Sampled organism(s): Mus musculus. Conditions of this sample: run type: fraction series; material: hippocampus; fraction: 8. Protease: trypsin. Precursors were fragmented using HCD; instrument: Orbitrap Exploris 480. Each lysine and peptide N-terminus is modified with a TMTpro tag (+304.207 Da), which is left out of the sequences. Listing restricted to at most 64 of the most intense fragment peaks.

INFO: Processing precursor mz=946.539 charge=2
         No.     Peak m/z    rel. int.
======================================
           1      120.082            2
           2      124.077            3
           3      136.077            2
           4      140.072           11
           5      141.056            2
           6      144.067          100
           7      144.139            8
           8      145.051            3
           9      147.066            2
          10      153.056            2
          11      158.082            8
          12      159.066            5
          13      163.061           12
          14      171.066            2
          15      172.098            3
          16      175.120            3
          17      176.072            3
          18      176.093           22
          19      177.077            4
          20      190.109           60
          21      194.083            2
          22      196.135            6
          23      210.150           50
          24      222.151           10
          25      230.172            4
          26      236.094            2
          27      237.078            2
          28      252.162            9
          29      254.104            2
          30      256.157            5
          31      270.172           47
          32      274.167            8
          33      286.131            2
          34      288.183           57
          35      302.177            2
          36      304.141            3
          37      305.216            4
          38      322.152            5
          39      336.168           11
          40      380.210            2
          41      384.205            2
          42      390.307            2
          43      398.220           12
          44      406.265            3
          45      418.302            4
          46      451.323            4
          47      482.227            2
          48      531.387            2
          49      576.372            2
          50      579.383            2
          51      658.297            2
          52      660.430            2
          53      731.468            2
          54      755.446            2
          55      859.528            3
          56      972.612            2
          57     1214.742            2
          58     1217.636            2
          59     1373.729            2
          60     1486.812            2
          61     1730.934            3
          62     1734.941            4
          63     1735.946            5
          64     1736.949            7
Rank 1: TIGVSNFNPLQIER (prob. 90%)
Molecular formula: C78[13C]7H139N21[15N]2O25 | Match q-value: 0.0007 | Taxon: Mus musculus | Measured neutral mass: 1891.063 Da | Stretches of unproven order: S5-N8, P9-E13
What each peak is:
  305.216 whole tag
  175.120 y1
  406.265 b1
  1373.729 y12
  1486.812 y13
  755.446 y6
  120.082 immonium F
  1217.636 y10
  576.372 b3